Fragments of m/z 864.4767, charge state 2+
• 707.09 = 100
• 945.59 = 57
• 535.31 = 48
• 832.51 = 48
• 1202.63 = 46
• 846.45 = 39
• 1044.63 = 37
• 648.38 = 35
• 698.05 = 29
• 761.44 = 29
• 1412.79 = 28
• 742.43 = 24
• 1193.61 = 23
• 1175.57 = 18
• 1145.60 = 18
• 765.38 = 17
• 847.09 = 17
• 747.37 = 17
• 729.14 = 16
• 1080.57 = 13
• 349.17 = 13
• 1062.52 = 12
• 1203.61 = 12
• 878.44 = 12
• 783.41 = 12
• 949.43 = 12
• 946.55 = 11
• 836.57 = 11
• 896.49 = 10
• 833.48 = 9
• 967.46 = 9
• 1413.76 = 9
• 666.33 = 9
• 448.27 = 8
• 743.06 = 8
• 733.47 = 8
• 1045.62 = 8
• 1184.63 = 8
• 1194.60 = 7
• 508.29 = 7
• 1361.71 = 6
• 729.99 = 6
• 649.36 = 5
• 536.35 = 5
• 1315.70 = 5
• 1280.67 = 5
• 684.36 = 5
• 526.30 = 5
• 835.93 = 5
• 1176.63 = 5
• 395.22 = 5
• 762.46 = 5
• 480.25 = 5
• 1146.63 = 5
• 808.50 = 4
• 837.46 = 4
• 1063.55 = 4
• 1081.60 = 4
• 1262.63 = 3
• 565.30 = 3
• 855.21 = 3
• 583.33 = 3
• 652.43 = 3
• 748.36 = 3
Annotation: 349.17 = y3; 448.27 = y4; 535.31 = y5; 648.38 = y6; 761.44 = y7; 832.51 = y8; 945.59 = y9; 1044.63 = y10; 1145.60 = y11; 1202.63 = y12; 1315.70 = y13; 1412.79 = y14; 707.09 = y14++; 742.43 = y15++; 526.30 = b5; 583.33 = b6; 684.36 = b7; 783.41 = b8; 896.49 = b9; 967.46 = b10; 1080.57 = b11; 1193.61 = b12; 1280.67 = b13; 1184.63 = y12-H2O; 698.05 = y14-H2O++; 733.47 = y15-H2O++; 395.22 = b4-H2O; 508.29 = b5-H2O; 565.30 = b6-H2O; 666.33 = b7-H2O; 765.38 = b8-H2O; 878.44 = b9-H2O; 949.43 = b10-H2O; 1062.52 = b11-H2O; 1175.57 = b12-H2O; 1262.63 = b13-H2O; 1361.71 = b14-H2O; 536.35 = y5 isotope; 649.36 = y6 isotope; 762.46 = y7 isotope; 833.48 = y8 isotope; 946.55 = y9 isotope; 1045.62 = y10 isotope; 1063.55 = b11-H2O isotope; 1081.60 = b11 isotope; 1146.63 = y11 isotope; 1176.63 = b12-H2O isotope; 1194.60 = b12 isotope; 1203.61 = y12 isotope; 1413.76 = y14 isotope
Top hit: EDAPLGTVIALISVSDK (99%)
Modified residues: none; Elemental formula: C76H130N18O27; Calculated monoisotopic mass: 1726.9353 Da; Error: +2.1 ppm; Bonds covered: 13 of 16; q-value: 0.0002; Neutral mass: 1726.939 Da; Stretches of unproven order: E1-D2, S15-K17

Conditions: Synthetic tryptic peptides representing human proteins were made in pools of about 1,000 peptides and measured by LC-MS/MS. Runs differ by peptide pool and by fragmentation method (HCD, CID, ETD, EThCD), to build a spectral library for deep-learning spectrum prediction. How were the spectra acquired? On Orbitrap Fusion ETD, using CID. Expect fragment mass errors of up to 0.5 m/z. Origin: chemical peptide synthesis.